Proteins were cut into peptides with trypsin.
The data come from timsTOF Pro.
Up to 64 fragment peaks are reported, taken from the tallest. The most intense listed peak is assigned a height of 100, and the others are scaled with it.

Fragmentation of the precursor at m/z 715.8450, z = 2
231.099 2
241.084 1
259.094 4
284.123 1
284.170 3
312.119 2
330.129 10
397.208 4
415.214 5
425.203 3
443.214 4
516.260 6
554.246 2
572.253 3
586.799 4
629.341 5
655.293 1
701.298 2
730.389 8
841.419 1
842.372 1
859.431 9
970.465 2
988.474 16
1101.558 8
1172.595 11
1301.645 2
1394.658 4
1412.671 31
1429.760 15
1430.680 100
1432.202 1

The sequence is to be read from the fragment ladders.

Precursor neutral mass is 1429.675 Da (m/z 715.8450, charge state 2+).

y series, C-terminal residue first, counted from water plus a proton (19.018):
y2 284.170: +265.152 = a gap consistent with H + K
y3 415.214: +131.044 = M
y4 516.260: +101.046 = T
y5 629.341: +113.081 = L/I
y6 730.389: +101.048 = T
y7 859.431: +129.042 = E
y8 988.474: +129.043 = E
y9 1101.558: +113.084 = L/I
y10 1172.595: +71.037 = A
y11 1301.645: +129.050 = E
MH+ exceeds the last y ion by 129.04, corresponding to E

In the b series, reading runs from the N-terminus and begins at a proton (1.007):
b2 259.094: +258.087 = tentatively E + E
b3 330.129: +71.035 = A
b4 443.214: +113.085 = L/I
b5 572.253: +129.039 = E
b6 701.298: +129.045 = E

From these steps alone: EEALEETLTM[265.152]. Leu and Ile weigh the same, so both are written L.

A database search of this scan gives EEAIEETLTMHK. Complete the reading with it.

HK accounts for the 265.152 gap (calc. 265.154).
Calculated mass 1429.676 Da; observed 1429.675 Da.

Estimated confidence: 0.99
Peak assignments:
| m/z | ion |
|---|---|
| 284.170 | y(2) |
| 415.214 | y(3) |
| 516.260 | y(4) |
| 629.341 | y(5) |
| 730.389 | y(6) |
| 859.431 | y(7) |
| 988.474 | y(8) |
| 1101.558 | y(9) |
| 1172.595 | y(10) |
| 586.799 | y(10)^2 |
| 1301.645 | y(11) |
| 259.094 | b(2) |
| 330.129 | b(3) |
| 443.214 | b(4) |
| 572.253 | b(5) |
| 701.298 | b(6) |
| 841.419 | y(7)-18 |
| 970.465 | y(8)-18 |
| 241.084 | b(2)-18 |
| 312.119 | b(3)-18 |
| 425.203 | b(4)-18 |
| 554.246 | b(5)-18 |
| 231.099 | a(2) |
| 1430.680 | p |